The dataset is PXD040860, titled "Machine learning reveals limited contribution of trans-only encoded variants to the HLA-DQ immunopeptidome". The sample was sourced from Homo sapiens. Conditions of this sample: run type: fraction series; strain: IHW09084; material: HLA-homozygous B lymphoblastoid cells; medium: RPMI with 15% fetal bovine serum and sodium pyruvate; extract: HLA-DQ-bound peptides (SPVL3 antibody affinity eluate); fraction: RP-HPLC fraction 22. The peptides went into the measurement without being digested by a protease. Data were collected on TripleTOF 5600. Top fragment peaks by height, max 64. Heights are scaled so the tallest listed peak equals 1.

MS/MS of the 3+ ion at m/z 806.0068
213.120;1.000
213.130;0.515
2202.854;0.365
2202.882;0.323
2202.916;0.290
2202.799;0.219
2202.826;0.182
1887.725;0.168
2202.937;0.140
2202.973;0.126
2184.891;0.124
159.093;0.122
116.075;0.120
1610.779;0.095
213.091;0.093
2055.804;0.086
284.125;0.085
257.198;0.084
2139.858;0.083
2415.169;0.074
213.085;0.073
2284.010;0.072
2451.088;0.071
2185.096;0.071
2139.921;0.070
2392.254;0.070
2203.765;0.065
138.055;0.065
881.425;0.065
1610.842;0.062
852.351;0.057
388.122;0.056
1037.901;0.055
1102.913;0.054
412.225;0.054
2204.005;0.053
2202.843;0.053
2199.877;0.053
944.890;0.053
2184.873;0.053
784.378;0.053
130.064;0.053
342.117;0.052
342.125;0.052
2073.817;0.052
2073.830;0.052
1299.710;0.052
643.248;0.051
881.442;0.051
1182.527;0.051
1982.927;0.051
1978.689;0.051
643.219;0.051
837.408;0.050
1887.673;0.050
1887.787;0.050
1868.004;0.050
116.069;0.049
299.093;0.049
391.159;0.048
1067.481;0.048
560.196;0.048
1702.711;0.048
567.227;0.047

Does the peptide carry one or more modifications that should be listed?
Affirmative: oxidation on M13.

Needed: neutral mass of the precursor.
Multiplying (m/z − 1.00728) by 3 gives a neutral mass of 2414.999 Da.

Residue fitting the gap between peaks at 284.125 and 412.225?
Gap of 128.100 observed, consistent with residue mass 128.095 for lysine (K).

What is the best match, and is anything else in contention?
1. PDAKKPEDWDEEM(ox)DGEWEPP [secure]

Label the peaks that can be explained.
y2+ = 213.120, imm W = 159.093, b3+ = 284.125, b18-CH4SO+ = 2139.858, b2+ = 213.085, y18-CH4SO+ = 2139.921, b17++ = 1037.901, b4+ = 412.225, b16++ = 944.890, b8+ = 881.442, b10+ = 1182.527, y1+ = 116.069, internal-WDEE = 560.196, b14+ = 1702.711

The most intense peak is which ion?
Ion y2+ is the peak at m/z 213.120: the last 2 residues (PP), charge 1+.

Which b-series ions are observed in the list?
b2, b3, b4, b8, b10, b14, b16 and b17.

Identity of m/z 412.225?
The signal at m/z 412.225 corresponds to b4+, namely the first 4 residues (PDAK), charge 1+.